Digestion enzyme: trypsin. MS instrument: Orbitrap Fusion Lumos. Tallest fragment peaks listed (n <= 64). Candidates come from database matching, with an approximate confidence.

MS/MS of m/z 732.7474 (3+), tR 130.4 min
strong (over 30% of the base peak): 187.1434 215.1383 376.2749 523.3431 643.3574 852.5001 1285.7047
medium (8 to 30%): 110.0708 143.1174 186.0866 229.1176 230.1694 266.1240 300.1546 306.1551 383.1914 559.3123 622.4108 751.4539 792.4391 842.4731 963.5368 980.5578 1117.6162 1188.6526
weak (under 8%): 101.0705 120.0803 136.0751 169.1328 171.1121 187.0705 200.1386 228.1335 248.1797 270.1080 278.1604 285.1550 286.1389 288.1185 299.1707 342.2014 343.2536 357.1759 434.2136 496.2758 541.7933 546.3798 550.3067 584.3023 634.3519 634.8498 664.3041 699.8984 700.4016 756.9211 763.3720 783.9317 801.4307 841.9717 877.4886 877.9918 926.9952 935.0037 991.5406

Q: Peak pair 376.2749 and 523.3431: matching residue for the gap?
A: Gap of 147.0682 observed, consistent with residue mass 147.0684 for phenylalanine (F).

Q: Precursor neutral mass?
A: By the relation M = (m/z − 1.00728) × 3, M is 2195.220 Da.

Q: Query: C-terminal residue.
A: Lysine (K)

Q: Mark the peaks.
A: 187.1434 -> a2 | 215.1383 -> b2 | 852.5001 -> y5 | 1285.7047 -> y9 | 523.3431 -> y2 | 643.3574 -> y9²⁺ | 376.2749 -> y1 | 980.5578 -> y6 | 230.1694 -> whole tag | 622.4108 -> y3 | 559.3123 -> y7²⁺ | 110.0708 -> immonium H | 792.4391 -> y12²⁺ | 751.4539 -> y4 | 1117.6162 -> y7 | 300.1546 -> int(LDA) | 229.1176 -> int(LD) | 842.4731 -> y13²⁺ 13C | 963.5368 -> y6-NH3 | 143.1174 -> int(AV-CO) | 266.1240 -> int(HQ) | 186.0866 -> int(AN) | 306.1551 -> int(PAH) | 1188.6526 -> y8 | 285.1550 -> int(VAN) | 434.2136 -> int(PAHQ) | 286.1389 -> int(DAV) | 935.0037 -> y15²⁺ | 700.4016 -> y10²⁺ 13C | 101.0705 -> immonium Q | 171.1121 -> int(AV) | 634.8498 -> y9-NH3²⁺ | 699.8984 -> y10²⁺ | 756.9211 -> y11²⁺ | 120.0803 -> immonium F | 841.9717 -> y13²⁺ | 187.0705 -> int(DA) | 664.3041 -> int(PAHQTE) | 877.9918 -> y14²⁺ 13C | 299.1707 -> int(ANL) | 496.2758 -> b5-H2O | 783.9317 -> y12-NH3²⁺ | 634.3519 -> y9-H2O²⁺ | 877.4886 -> y14²⁺ | 357.1759 -> int(DAVA) | 228.1335 -> int(NL) | 342.2014 -> int(LLD) | 991.5406 -> y16²⁺ | 550.3067 -> y7-H2O²⁺ | 200.1386 -> int(NL-CO)

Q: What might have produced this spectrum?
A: TLLDAVANLPAHQTEVFK(+229.16) (confidence 99%)

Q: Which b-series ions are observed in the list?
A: b2.

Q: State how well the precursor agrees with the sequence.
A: That is an error of +2.3 ppm, since the calculated m/z is 732.7457.